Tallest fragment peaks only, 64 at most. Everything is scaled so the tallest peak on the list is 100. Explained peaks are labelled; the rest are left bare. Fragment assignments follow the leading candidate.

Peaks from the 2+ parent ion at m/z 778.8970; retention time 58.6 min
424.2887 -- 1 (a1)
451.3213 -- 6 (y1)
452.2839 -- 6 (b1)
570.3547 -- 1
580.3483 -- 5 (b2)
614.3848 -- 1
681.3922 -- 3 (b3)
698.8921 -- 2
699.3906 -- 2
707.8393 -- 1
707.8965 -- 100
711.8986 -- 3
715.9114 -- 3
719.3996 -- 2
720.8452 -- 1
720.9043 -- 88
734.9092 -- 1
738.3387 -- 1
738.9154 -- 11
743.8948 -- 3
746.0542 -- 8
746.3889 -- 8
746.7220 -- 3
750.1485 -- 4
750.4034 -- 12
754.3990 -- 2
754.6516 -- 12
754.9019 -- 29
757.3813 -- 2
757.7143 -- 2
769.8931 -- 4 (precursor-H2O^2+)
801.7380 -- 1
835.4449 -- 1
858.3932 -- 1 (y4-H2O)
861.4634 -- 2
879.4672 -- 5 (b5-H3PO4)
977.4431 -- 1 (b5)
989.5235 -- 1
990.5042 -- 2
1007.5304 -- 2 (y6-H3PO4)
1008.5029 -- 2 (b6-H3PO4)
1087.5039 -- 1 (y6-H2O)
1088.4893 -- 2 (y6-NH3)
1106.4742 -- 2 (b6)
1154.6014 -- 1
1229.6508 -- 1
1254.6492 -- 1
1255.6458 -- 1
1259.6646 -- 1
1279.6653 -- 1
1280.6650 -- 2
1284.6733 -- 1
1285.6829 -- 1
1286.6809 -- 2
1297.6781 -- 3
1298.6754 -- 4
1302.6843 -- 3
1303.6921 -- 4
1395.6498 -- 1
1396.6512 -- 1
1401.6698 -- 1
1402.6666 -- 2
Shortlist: {"[TMTpro]-FQTS[Phospho]EEK[TMTpro]": "90%"}
Modified residues: a TMTpro tag on the N-terminus, phosphorylation on S4 and a TMTpro tag on K7; Molecular formula: C53[13C]14H108N11[15N]4O24P; Precursor mass error: +0.9 ppm; Share of listed intensity explained: 11%; Cleavages seen: 5 of 6; Protein: 60S ribosomal protein L3 (PF3D7_1027800, Q8IJC6); Species: Plasmodium falciparum; Stretches of unproven order: S4-E5

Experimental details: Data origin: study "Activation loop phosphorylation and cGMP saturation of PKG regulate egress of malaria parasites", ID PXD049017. Sample: Plasmodium falciparum 3D7. The study examines how stimulation loop phosphorylation (T695) and cGMP binding regulate the Plasmodium falciparum cGMP-dependent protein kinase PKG during egress. Schizonts from a PKG-GFP control line and rapamycin-treated T695A and T695E mutant lines were synchronised with compound 2, released for 15 minutes, and profiled by TMTpro 18-plex phosphoproteomics. All conditions are mixed in each run. Sample conditions: strain: 3D7; material: schizonts; treatment: compound 2 for 2 h then washout for 15 min; extract: phosphopeptides (SMOAC TiO2 and Fe-NTA), high pH reversed-phase fraction; tmt mix: PKG-GFP control, pkg T695A and pkg T695E lines (rapamycin treated), 3 biological x 2 technical replicates; fraction: 4. The digesting enzyme was trypsin. Which instrument and fragmentation? Orbitrap Eclipse and CID.